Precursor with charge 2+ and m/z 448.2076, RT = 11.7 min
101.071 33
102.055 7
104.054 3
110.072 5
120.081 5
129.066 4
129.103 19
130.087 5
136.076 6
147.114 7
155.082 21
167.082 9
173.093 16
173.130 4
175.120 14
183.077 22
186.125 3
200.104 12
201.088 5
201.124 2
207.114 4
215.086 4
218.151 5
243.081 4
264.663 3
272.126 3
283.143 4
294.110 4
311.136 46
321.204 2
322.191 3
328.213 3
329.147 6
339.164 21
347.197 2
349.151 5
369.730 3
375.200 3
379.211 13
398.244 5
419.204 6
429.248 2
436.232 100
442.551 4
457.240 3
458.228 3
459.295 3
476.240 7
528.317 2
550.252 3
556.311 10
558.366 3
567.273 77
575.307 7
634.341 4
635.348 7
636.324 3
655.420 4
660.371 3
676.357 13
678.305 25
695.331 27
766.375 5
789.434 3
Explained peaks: 175.120 [y1 +R] | 322.191 [y2 +F] | 379.211 [y3 +G] | 436.232 [y4 +G] | 567.273 [y5 +M] | 695.331 [y6 +Q] | 766.375 [y7 +A] | 201.088 [b2 +EA] | 329.147 [b3 +Q] | 419.204 [y4-NH3] | 550.252 [y5-NH3] | 678.305 [y6-NH3] | 183.077 [b2-H2O] | 311.136 [b3-H2O] | 102.055 [a1] | 173.093 [a2] | 200.104 [internal AQ] | 101.071 [immonium Q] | 104.054 [immonium M] | 120.081 [immonium F]
Peptide: EAQMGGFR, 90%
Calculated monoisotopic mass: 894.4018 Da
Precursor error: -1.3 ppm
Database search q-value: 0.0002
Source protein: 3-methyl-2-oxobutanoate hydroxymethyltransferase (DEACI_0739, A0A8S0W6R3)

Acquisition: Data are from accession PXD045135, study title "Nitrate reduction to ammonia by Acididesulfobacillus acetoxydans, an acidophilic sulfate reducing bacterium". Organism of origin: Acididesulfobacillus acetoxydans. The sample: strain: DSM 29876; material: cells; medium: anoxic basal medium with glycerol and yeast extract; time: mid-exponential phase; treatment: nitrate as electron acceptor (20 mM nitrate). Protein digestion was performed with trypsin. Tandem mass spectra were obtained on Orbitrap Exploris 480 by means of HCD fragmentation.